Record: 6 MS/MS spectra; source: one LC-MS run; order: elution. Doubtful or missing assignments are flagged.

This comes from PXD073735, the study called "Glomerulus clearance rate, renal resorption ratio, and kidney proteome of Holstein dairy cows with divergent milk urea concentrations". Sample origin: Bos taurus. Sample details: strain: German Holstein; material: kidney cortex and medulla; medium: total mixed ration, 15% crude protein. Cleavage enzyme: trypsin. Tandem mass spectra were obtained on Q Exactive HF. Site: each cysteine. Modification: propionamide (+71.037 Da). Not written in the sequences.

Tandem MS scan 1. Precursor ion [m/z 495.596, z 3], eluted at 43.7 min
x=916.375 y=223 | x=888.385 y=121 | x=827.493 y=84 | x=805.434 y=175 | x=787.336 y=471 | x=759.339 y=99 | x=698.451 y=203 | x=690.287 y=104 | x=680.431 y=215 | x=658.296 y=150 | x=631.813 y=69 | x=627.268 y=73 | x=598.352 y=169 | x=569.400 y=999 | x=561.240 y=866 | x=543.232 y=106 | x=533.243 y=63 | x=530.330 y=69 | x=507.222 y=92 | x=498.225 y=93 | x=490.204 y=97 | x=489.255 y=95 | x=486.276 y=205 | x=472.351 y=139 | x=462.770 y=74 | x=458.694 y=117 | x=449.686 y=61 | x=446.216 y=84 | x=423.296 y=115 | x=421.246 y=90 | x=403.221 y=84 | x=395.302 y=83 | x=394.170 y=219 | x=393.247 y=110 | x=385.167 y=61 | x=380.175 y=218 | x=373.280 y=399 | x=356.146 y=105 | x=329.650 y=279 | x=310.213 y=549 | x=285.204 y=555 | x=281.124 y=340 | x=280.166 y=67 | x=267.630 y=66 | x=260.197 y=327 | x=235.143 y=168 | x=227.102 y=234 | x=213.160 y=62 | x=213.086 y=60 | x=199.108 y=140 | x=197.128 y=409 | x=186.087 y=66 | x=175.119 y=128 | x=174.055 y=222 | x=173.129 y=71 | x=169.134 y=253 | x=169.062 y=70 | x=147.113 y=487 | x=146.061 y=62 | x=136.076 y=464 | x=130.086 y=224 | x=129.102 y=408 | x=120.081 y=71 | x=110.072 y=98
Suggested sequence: AW(diox)RDPEEPVLLK - 0.85
Mods: dioxidation on W2
Matched peaks:
y1	147.113
y2	260.197
y3	373.280
y4	472.351
y5	569.400
y5++	285.204
y6	698.451
y7	827.493
y8++	462.770
b3	446.216
b4	561.240
b4++	281.124
b5	658.296
b5++	329.650
b6	787.336
b6++	394.170
b7	916.375
b7++	458.694
b8++	507.222
y1-H2O	129.102
y1-NH3	130.086
y6-H2O	680.431
b4-H2O	543.232
b6-H2O++	385.167
b7-H2O++	449.686
a4	533.243
a6	759.339
a7	888.385
int. PV-CO	169.134
int. PV	197.128
int. PE-CO	199.108
int. DP	213.086
int. VL	213.160
int. PE	227.102
int. PVL	310.213
int. PEE	356.146
int. PVLL	423.296
int. W(diox)RD	490.204

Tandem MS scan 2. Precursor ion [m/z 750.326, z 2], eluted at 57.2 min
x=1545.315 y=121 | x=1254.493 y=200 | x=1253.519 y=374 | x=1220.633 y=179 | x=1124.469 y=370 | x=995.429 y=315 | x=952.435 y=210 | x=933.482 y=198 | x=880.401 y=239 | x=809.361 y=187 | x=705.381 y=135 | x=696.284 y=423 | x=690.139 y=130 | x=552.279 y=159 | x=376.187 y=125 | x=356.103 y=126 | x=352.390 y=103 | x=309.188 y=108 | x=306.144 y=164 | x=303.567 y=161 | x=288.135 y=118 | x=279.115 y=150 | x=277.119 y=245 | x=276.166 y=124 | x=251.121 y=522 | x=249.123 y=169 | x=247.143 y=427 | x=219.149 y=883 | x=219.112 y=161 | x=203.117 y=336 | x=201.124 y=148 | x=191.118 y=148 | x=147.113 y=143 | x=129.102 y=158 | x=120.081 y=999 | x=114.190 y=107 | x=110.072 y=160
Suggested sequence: VFEEDALSW(diox)EDK - 0.85
Mods: dioxidation on W9
Matched peaks:
y1	147.113
y5	696.284
y6	809.361
y7	880.401
y8	995.429
y9	1124.469
y10	1253.519
b2	247.143
b3	376.187
y1-H2O	129.102
a2	219.149
int. LS	201.124
int. FE-CO	249.123
int. FE	277.119
imm(F)	120.081

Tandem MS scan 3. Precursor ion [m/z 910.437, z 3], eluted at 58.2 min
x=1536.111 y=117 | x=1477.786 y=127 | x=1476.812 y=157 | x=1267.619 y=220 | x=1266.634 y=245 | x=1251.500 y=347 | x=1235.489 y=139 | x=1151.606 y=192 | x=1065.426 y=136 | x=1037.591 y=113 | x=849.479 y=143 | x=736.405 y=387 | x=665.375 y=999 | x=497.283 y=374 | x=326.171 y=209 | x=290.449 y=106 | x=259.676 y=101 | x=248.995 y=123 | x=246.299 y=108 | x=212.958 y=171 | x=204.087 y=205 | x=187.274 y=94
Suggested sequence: QSTHFSTM(ox)EWPIDGGTSLAPAPPQR picked at isotope +2 - 0.80; or QSTH(ox)FSTMEWPIDGGTSLAPAPPQR picked at isotope +2 - 0.05
The doubt is over which residue is modified.
Matched peaks for the first candidate:
y4	497.283
y6	665.375
y7	736.405
y8	849.479
y12	1151.606
y13	1266.634
b9	1065.426
b10	1251.500
int. PID	326.171

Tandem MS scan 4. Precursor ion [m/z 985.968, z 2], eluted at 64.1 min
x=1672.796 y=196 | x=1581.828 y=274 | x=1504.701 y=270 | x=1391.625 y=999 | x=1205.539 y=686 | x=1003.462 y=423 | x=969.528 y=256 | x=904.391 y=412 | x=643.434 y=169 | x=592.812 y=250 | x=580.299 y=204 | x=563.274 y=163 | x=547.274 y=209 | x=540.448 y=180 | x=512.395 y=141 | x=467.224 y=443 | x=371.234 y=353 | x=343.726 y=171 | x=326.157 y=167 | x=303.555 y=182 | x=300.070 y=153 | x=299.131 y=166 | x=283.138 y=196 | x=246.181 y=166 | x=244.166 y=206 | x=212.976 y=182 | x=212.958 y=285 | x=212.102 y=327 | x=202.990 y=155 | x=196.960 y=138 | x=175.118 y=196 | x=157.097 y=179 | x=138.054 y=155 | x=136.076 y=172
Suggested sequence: SPNPALWW(ox)VNDQGDEVK - 0.75
Matched peaks:
y2	246.181
y5	547.274
y8	904.391
y9	1003.462
y10	1205.539
y11	1391.625
y12	1504.701
y14	1672.796
b3	299.131
b5	467.224
b6	580.299
b6-NH3	563.274
a2	157.097
int. PN	212.102
int. NPA	283.138

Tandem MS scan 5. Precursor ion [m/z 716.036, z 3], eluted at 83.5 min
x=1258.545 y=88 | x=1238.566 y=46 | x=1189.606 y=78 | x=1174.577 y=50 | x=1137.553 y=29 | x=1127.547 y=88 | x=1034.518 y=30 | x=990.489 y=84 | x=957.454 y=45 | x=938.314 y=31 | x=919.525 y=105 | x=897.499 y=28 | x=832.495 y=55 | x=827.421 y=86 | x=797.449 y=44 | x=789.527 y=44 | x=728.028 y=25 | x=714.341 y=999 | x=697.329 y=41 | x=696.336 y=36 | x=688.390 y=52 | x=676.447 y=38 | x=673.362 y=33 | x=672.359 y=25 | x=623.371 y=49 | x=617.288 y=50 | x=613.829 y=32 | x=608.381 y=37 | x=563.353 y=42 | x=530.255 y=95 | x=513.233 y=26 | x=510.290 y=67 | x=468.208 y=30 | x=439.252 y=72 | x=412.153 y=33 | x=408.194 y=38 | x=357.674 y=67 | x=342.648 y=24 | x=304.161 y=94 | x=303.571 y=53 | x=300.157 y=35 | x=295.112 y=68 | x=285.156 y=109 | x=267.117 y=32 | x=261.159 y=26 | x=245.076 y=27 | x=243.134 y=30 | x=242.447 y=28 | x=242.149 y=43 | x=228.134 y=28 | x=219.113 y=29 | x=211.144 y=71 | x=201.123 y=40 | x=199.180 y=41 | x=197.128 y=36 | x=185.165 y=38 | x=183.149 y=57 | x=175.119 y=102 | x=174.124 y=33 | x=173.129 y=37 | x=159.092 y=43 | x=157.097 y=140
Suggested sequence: GVQPLLDAITM(ox)YLPSPEER picked at isotope +1 - 0.99
Mods: oxidation on M11
Matched peaks:
y1	175.119
y2	304.161
y4	530.255
y5	617.288
y6	714.341
y6++	357.674
y7	827.421
y8	990.489
y10	1238.566
b2	157.097
b3	285.156
b6	608.381
y4-NH3	513.233
y6-H2O	696.336
y10-CH4SO	1174.577
int. PL-CO	183.149
int. PL	211.144
int. VQ	228.134
int. LDA	300.157
int. TM(ox)Y	412.153
int. PLLD	439.252
int. PLLDA	510.290
int. PLLDAI	623.371

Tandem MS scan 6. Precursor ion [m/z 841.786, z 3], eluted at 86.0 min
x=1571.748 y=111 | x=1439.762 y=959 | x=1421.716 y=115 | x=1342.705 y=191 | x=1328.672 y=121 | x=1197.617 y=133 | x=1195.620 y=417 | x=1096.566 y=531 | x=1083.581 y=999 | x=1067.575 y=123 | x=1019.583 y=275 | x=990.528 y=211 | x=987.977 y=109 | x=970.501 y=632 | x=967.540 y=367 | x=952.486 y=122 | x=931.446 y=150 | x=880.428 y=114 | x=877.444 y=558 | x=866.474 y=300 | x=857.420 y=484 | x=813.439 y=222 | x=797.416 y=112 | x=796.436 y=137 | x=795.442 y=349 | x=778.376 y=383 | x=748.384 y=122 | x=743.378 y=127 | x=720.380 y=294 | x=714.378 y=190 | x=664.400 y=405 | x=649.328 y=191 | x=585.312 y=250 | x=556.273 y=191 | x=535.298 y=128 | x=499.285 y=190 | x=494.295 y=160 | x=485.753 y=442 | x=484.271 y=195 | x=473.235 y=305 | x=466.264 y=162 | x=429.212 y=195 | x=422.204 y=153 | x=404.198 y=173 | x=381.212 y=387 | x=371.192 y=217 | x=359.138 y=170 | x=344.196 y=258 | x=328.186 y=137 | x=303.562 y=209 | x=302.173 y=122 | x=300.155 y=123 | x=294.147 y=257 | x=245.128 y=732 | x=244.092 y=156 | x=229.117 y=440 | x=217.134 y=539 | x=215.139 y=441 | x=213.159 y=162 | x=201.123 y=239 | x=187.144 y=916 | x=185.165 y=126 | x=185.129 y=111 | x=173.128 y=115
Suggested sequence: KLEQPM(ox)NLIPFVETAMGLLSFK picked at isotope +1 - 0.95
Mods: oxidation on M6
Matched peaks:
y3	381.212
y4	494.295
y6	664.400
y7	795.442
y8	866.474
y9++	484.271
y10	1096.566
y11	1195.620
y12	1342.705
y13	1439.762
y13++	720.380
y21++	1197.617
b4	499.285
b6	743.378
b7	857.420
b7++	429.212
b8	970.501
b8++	485.753
b9	1083.581
b8-H2O	952.486
b9-CH4SO	1019.583
int. LS-CO	173.128
int. LS	201.123
int. PF-CO	217.134
int. VE	229.117
int. PF	245.128
int. PFV	344.196
int. PM(ox)N	359.138
int. LEQ	371.192
int. PFVE	473.235